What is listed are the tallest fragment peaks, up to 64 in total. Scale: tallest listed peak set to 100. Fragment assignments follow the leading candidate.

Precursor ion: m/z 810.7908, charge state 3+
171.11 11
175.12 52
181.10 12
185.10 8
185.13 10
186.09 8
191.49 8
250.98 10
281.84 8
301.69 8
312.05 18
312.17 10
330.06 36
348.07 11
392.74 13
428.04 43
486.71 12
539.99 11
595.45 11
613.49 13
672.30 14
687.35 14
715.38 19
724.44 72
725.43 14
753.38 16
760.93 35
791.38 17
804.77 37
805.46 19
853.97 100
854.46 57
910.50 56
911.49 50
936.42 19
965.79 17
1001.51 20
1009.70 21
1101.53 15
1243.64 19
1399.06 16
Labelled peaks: 175.12 y1, 185.10 b1, 185.13 internal AI, 186.09 internal GQ, 724.44 b6, 760.93 y15^2, 853.97 y17^2, 910.50 b8, 911.49 y18^2
Best candidate: (+27.99)-RVLLVDGEPVGAINRVPASGQVR [35%]

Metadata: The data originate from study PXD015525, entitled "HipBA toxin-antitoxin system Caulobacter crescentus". Biological source: Caulobacter vibrioides NA1000. Protein cleavage by trypsin. Instrument and fragmentation method: Q Exactive, HCD.